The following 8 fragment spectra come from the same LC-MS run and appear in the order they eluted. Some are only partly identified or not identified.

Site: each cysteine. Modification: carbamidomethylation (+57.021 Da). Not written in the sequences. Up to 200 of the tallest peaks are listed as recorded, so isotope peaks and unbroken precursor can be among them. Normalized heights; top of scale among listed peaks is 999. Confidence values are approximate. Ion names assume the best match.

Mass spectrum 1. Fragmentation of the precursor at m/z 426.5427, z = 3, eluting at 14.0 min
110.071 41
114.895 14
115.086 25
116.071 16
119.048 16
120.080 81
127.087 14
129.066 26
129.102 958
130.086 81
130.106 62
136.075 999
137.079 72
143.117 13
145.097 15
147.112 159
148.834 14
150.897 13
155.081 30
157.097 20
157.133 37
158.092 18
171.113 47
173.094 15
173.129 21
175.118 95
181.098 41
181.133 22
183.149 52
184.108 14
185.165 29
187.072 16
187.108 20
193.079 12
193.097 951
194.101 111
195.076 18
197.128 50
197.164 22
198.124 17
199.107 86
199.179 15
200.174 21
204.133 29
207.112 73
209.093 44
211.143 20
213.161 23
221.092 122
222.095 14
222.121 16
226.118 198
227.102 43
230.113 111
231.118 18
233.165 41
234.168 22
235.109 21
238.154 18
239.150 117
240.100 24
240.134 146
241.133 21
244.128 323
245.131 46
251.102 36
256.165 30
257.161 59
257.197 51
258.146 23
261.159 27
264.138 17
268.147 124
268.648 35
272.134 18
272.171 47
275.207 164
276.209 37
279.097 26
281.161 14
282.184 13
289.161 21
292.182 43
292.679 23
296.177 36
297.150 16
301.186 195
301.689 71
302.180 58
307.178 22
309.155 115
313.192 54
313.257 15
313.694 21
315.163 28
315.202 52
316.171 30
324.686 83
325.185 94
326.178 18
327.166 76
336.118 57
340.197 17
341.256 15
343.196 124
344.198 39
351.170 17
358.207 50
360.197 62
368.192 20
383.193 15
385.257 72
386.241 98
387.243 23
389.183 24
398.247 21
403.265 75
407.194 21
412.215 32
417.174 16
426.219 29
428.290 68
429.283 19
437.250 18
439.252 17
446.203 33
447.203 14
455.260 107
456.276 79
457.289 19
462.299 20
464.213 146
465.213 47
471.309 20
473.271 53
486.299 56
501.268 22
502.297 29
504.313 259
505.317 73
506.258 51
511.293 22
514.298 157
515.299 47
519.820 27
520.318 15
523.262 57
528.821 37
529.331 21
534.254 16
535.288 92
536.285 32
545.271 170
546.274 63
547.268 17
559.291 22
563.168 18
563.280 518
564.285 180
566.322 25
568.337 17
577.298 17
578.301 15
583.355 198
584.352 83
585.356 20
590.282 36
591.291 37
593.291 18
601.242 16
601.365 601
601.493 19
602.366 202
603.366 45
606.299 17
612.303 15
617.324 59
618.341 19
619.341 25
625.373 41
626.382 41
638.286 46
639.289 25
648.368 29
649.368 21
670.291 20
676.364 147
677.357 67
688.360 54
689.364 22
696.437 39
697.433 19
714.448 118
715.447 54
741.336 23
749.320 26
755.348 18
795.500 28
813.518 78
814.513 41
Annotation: imm. Y 136.075, imm. Y M+1 137.079, y1-NH3 158.092, y1 175.118, b2-H2O 240.134, b2 258.146, y2-NH3 272.134, y2 289.161, b3-H2O 297.150, b3 315.163, y3 360.197, b4 412.215, b5 511.293, y4 523.262, y5 638.286, y5 M+1 639.289, y6-H2O 749.320, b7 755.348
Possible sequences:
- KEGPVEDYANR [0.80]

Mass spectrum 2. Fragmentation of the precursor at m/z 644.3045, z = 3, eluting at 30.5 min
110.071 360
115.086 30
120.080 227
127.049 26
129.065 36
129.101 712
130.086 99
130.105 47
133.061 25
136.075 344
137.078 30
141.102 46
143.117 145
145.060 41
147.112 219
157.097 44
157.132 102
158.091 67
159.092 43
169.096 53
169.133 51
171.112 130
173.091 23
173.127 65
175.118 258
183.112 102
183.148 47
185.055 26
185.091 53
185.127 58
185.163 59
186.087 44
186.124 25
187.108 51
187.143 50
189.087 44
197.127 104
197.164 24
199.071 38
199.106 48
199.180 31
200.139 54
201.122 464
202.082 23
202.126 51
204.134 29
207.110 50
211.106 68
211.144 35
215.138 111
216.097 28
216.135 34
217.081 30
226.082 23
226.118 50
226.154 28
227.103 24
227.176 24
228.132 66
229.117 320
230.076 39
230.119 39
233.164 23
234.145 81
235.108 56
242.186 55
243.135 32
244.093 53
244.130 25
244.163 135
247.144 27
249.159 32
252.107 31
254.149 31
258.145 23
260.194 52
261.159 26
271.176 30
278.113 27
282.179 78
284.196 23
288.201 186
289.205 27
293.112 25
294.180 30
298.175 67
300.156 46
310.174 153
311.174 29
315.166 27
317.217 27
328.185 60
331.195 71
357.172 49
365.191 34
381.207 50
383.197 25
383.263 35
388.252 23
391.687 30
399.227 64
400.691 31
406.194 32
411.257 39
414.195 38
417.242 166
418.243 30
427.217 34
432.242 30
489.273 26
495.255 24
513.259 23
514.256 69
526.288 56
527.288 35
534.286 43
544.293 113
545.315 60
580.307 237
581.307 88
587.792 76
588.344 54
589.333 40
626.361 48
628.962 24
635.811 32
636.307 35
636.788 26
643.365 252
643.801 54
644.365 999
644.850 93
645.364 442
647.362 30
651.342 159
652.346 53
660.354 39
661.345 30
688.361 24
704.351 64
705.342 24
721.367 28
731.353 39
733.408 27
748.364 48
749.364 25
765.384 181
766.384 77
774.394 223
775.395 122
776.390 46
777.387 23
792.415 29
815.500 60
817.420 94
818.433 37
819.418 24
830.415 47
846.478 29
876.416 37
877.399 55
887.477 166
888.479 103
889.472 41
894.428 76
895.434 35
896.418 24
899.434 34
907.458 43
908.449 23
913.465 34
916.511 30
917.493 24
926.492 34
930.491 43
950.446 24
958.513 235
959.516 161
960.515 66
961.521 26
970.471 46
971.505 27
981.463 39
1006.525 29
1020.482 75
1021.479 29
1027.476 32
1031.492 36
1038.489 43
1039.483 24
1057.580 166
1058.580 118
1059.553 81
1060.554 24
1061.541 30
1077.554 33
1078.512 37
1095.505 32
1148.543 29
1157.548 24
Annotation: imm. F 120.080, imm. Y 136.075, imm. Y M+1 137.078, y1-NH3 158.091, y1 175.118, internal GGS 202.082, internal N[+0.9840]GG 230.076, b2 242.186, y2-NH3 271.176, y2 288.201, y2 M+1 289.205, y6^2 383.197, internal YEI 406.194, y3 417.242, y3 M+1 418.243, y4 580.307, y4 M+1 581.307, y5 651.342, y5 M+1 652.346, b6 721.367, y6-NH3 748.364, y6-NH3 M+1 749.364, y6 765.384, y6 M+1 766.384, y7-H2O 876.416, y7-NH3 877.399, y7 894.428, y7 M+1 895.434, y8 981.463, y9 1038.489, y10 1095.505
Possible sequences:
- LKSFMNN[+0.9840]GGSENAYEIR [0.70]
- LKSFMN[+0.9840]NGGSENAYEIR [0.15]

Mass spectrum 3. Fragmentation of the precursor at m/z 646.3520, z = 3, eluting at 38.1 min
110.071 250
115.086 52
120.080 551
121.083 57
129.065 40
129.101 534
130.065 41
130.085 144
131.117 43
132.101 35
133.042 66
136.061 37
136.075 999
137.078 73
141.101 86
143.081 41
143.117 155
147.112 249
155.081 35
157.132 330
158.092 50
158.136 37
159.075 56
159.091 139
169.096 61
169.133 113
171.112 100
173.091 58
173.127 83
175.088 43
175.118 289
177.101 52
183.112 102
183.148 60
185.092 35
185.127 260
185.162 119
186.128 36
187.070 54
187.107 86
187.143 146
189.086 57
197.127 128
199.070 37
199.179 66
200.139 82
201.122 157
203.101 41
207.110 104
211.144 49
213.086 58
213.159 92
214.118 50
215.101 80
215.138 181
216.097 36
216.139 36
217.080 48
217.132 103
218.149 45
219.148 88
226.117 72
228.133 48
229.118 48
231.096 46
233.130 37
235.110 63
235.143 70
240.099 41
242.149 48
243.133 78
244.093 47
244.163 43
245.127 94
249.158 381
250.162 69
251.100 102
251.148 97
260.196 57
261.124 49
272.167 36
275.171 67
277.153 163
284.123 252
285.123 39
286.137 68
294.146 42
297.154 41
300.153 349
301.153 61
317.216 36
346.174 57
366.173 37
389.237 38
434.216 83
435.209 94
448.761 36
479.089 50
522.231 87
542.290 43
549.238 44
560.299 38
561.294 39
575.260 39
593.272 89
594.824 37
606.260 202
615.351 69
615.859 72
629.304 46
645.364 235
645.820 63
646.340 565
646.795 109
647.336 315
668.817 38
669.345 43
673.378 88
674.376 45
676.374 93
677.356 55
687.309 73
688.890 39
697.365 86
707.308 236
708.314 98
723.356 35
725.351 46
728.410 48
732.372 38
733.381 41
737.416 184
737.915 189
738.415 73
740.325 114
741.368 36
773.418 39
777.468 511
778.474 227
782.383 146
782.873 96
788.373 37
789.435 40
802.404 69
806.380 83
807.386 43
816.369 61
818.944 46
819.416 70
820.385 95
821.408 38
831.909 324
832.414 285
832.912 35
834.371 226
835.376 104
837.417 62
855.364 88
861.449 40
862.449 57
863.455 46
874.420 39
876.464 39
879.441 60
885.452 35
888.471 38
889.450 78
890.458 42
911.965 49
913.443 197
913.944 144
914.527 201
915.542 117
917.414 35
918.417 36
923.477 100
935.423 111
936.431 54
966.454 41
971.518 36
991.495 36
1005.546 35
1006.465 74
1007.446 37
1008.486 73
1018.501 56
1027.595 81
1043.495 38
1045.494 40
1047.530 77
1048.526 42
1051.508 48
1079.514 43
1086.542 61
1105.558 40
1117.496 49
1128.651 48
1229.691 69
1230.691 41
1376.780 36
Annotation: imm. H 110.071, imm. F 120.080, imm. F M+1 121.083, imm. Y 136.075, imm. Y M+1 137.078, a2 157.132, y1-NH3 158.092, a2 M+1 158.136, y1 175.118, b2 185.127, b3 300.153, b3 M+1 301.153, internal PFT 346.174, y7^2 389.237, y11^2 615.351, y12^2 688.890, internal PFTTLH 697.365, y13-H2O^2 728.410, y13^2 737.416, y13^2 M+1 737.915, y13^2 M+2 738.415, y7 777.468, y7 M+1 778.474, y14^2 818.944, y15^2 876.464, y8 914.527, y10 1128.651, y12 1376.780
Possible sequences:
- IADYPFTTLHPHLGVVR isolated at M+1 [0.90]
Molecular formula: C91H138N24O23

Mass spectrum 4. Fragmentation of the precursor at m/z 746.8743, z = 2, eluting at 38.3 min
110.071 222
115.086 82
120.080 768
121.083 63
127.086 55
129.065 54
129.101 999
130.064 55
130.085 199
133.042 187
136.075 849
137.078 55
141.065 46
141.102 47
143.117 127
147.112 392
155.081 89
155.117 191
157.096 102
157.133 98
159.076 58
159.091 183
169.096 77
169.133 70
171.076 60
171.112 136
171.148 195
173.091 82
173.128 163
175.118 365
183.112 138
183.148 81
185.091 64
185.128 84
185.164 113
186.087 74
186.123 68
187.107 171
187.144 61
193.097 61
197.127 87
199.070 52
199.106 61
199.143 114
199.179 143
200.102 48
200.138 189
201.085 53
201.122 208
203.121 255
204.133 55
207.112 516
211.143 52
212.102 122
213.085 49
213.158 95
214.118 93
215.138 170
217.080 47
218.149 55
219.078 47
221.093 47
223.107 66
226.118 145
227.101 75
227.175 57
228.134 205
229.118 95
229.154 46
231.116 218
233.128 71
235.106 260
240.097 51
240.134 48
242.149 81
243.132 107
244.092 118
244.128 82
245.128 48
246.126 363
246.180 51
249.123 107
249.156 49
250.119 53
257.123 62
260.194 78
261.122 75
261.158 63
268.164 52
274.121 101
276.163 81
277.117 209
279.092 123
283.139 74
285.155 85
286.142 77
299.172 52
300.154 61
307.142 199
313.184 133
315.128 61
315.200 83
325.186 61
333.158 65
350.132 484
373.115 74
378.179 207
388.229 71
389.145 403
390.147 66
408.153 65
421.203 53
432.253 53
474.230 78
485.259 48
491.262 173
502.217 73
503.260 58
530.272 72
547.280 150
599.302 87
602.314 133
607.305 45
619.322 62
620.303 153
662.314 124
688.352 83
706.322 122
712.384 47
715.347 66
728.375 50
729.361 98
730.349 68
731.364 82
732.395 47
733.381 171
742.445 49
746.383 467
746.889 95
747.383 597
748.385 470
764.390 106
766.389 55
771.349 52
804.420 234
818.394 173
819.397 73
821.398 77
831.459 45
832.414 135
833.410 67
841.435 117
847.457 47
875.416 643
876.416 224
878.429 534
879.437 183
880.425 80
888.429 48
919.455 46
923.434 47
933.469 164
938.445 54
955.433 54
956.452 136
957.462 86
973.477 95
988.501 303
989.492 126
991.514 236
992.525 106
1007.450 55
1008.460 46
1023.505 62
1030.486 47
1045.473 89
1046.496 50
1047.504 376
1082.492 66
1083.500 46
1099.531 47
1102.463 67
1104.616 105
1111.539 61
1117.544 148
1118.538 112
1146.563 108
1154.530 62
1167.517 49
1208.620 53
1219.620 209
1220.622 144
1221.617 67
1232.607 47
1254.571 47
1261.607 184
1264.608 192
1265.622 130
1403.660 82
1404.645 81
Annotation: a1 133.042, imm. Y 136.075, imm. Y M+1 137.078, y1 175.118, internal GGP 212.102, internal IGG 228.134, a2 246.126, b2 274.121, y2 276.163, internal IGGP 325.186, b3 389.145, b3 M+1 390.147, b7 729.361, y6 764.390, y7 821.398, y8 878.429, y8 M+1 879.437, b9 989.492, y9 991.514, y9 M+1 992.525, y10 1104.616, y11 1219.620, y11 M+1 1220.622, y11 M+2 1221.617
Possible sequences:
- CIDLIGGPYVETR [0.99]
Molecular formula: C65H105N17O21S

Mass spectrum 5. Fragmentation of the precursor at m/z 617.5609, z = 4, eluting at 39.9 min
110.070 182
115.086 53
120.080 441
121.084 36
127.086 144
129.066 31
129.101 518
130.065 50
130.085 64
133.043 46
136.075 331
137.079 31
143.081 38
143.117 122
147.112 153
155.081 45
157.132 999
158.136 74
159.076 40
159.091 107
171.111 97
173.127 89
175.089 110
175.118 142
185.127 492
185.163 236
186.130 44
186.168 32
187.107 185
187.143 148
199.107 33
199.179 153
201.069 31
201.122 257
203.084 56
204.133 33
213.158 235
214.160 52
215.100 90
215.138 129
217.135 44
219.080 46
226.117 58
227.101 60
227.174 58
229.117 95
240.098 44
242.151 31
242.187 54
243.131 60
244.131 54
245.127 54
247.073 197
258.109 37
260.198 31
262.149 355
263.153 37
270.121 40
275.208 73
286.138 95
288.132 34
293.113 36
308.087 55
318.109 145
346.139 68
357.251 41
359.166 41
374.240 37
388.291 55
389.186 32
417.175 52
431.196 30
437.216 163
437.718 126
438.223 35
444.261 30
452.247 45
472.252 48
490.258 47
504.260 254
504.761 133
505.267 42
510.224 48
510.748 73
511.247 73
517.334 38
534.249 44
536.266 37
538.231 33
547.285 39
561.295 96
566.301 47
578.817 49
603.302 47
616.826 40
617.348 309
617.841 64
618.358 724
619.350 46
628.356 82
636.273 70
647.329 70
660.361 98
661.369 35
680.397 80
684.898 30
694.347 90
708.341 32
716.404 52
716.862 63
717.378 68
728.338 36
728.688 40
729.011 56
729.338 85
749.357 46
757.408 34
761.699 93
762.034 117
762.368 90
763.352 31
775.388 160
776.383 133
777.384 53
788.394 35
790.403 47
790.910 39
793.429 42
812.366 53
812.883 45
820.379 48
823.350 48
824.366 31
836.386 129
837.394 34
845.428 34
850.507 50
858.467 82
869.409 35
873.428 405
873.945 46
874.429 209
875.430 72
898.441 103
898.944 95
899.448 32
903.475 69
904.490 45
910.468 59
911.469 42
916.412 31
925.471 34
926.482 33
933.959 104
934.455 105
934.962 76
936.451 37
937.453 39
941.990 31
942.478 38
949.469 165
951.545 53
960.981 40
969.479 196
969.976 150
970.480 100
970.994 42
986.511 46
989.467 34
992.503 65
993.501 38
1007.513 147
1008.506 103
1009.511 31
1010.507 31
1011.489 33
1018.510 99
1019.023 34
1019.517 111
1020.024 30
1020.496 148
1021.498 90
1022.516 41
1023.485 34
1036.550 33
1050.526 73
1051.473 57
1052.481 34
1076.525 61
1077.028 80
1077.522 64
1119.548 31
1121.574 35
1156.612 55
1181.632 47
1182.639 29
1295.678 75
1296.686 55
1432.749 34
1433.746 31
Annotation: no ion series assigned
Possible sequences: none found

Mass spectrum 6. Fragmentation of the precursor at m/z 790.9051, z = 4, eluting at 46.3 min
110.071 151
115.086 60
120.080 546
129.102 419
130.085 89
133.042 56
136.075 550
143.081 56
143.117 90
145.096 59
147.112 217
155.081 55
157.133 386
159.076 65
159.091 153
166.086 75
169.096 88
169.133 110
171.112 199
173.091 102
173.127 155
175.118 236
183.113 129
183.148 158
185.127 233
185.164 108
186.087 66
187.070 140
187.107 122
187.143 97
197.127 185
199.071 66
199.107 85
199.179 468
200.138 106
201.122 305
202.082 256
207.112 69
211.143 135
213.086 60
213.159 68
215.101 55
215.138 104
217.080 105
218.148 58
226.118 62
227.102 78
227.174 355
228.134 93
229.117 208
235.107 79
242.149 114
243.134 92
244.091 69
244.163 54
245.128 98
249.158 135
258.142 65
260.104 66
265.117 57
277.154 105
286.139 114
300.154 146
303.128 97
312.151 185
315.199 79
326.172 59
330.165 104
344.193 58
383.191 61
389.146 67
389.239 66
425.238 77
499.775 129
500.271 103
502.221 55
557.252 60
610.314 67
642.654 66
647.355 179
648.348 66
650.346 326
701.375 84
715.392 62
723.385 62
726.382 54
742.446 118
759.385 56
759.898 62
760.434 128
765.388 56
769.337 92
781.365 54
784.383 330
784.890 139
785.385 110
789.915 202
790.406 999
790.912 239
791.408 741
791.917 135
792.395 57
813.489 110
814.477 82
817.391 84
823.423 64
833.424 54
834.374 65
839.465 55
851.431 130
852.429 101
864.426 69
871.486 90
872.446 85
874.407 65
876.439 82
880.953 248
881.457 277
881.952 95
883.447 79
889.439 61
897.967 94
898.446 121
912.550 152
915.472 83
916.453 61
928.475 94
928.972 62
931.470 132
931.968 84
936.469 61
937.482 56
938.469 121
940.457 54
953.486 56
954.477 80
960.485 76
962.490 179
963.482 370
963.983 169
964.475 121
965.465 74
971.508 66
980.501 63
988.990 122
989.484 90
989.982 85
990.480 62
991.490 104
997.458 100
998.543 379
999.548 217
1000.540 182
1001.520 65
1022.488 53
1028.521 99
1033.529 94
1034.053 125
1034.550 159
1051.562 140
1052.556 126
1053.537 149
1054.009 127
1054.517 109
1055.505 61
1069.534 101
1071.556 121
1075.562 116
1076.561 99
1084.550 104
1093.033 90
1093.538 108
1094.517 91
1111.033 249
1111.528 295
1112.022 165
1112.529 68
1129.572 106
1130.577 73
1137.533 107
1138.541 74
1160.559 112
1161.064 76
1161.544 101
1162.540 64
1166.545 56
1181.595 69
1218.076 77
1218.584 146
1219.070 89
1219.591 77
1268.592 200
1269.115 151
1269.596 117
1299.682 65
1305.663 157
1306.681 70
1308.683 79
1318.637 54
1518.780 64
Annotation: imm. H 110.071, imm. F 120.080, imm. Y 136.075, y1 175.118, a2 199.179, b2 227.174, internal GEV 286.139, internal IGE 300.154, internal EVT-H2O 312.151, internal EVT 330.165, y12^2 723.385, y14-H2O^2 823.423, y7-H2O 833.424, y7 851.431, y7 M+1 852.429, y15-NH3^2 872.446, y15^2 880.953, y15^2 M+1 881.457, y15^2 M+2 881.952, y16-H2O^2 936.469, y8 938.469, y17^2 988.990, y17^2 M+1 989.484, y17^2 M+2 989.982, y17^2 M+3 990.480, y9-H2O 1033.529, y9 1051.562, b19^2 1055.505, y19^2 1111.033, y19^2 M+1 1111.528, y19^2 M+2 1112.022, y19^2 M+3 1112.529, y20^2 1160.559, y20^2 M+1 1161.064, y21^2 1218.076, y21^2 M+1 1218.584, y22^2 1268.592, y11 1308.683
Possible sequences:
- ILIGEVTN[+0.9840]VDESEPFAHEKLSPTLAMYR [0.50]
- ILIGEVTNVDESEPFAHEKLSPTLAMYR isolated at M+1 [0.40]

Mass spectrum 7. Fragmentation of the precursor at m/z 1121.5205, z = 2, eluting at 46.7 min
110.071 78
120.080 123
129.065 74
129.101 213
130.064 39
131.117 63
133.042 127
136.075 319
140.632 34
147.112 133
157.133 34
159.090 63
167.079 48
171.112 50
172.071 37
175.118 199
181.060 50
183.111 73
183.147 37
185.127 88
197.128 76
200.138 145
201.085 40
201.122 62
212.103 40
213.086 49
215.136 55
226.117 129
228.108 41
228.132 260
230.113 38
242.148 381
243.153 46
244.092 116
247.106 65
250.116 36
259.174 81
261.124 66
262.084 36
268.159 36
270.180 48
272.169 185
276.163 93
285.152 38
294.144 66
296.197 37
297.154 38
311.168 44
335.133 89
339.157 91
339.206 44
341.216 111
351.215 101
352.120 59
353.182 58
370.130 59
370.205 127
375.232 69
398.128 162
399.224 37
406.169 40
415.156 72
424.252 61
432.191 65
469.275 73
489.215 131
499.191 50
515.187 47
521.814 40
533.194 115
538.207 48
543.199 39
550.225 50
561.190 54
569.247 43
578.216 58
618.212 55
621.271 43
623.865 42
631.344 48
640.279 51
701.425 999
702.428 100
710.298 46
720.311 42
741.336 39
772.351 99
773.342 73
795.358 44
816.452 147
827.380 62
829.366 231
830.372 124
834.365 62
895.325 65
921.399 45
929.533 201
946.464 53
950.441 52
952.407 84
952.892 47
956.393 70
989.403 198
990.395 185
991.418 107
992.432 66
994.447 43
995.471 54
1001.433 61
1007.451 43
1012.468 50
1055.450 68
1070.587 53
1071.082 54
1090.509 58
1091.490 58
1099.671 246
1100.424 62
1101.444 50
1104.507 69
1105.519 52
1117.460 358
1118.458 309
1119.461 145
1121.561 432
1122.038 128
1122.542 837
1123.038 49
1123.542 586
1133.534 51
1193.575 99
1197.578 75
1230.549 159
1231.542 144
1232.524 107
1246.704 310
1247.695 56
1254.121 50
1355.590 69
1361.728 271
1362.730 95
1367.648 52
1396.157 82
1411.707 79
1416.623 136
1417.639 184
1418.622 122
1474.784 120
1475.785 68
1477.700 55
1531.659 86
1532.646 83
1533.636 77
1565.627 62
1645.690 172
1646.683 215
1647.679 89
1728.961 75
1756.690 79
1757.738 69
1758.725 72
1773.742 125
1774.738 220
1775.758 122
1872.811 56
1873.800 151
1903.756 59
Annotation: b2 129.065, imm. C(cam) 133.042, imm. W 159.090, y1 175.118, b3 242.148, b3 M+1 243.153, y2 272.169, internal LQV 341.216, b4-NH3 353.182, b4 370.205, b5 469.275, y4 489.215, y6 772.351, y7 829.366, y7 M+1 830.372, y8 989.403, b9 1012.468, y9-NH3 1100.424, y9 1117.460, y9 M+1 1118.458, y9 M+2 1119.461, y10 1230.549, y10 M+1 1231.542, y11 1416.623, y12 1531.659, y13 1645.690, y13 M+1 1646.683, y13 M+2 1647.679, y14 1773.742, y14 M+1 1774.738, y15 1872.811
Possible sequences:
- GALQVQNDWIQCGPWGCPR [0.99]
Molecular formula: C97H144N30O28S2

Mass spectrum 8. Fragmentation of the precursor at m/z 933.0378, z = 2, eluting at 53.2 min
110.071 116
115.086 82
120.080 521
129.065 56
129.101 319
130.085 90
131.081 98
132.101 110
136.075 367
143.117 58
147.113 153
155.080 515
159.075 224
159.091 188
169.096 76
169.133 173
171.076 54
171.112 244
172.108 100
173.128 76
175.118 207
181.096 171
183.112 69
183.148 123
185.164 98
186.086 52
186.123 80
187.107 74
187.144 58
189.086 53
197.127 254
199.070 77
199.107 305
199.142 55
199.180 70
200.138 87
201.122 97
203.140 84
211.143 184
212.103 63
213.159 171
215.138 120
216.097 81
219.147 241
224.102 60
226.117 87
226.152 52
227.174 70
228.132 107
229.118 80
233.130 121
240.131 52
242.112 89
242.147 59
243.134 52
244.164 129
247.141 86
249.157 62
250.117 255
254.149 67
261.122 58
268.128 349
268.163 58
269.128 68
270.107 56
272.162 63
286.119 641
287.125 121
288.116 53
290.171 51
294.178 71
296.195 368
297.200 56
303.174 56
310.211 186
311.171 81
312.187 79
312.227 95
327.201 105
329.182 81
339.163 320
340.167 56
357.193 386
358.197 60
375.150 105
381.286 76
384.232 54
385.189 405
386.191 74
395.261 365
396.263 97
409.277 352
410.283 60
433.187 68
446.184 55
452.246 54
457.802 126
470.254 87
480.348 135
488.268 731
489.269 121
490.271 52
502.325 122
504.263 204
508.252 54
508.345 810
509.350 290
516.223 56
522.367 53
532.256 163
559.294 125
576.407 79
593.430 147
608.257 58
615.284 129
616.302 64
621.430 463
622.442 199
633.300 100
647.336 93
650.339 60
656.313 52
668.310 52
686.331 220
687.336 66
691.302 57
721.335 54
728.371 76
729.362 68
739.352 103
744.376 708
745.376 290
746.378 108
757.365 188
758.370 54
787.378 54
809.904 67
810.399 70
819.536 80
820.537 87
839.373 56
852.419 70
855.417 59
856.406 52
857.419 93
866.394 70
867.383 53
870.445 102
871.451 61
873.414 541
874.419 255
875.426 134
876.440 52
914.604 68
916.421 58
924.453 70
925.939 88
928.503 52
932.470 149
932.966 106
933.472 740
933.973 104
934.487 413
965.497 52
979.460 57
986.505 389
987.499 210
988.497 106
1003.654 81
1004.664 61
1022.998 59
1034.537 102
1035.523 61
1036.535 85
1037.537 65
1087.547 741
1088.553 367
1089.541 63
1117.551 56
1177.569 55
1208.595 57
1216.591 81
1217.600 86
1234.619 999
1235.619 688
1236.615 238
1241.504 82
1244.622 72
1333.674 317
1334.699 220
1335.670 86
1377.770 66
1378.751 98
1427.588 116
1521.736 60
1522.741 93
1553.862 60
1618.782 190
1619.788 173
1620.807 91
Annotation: y1 132.101, a2 183.148, y2 203.140, b2 211.143, y3-H2O 272.162, y3 290.171, b3 310.211, a4 381.286, b4 409.277, b4 M+1 410.283, y5-H2O 470.254, a5 480.348, y5 488.268, y5 M+1 489.269, y5 M+2 490.271, b5 508.345, b5 M+1 509.350, b6 621.430, y7-H2O 656.313, y8-H2O 757.365, y8-H2O M+1 758.370, b8 819.536, b9-H2O 914.604, b10 1003.654, b10 M+1 1004.664, y13 1244.622, b14 1377.770
Possible sequences:
- LPVVVIPTIASTDAPTSAL [0.99]
Molecular formula: C85H145N19O27

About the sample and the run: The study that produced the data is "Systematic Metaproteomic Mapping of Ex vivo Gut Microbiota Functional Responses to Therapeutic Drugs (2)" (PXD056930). Sample conditions: organism: human gut metagenome; material: feces (ex vivo cultured gut microbiota). The peptides result from digestion with trypsin. Mass spectrometer: Orbitrap Exploris 480. Fragmentation method: HCD.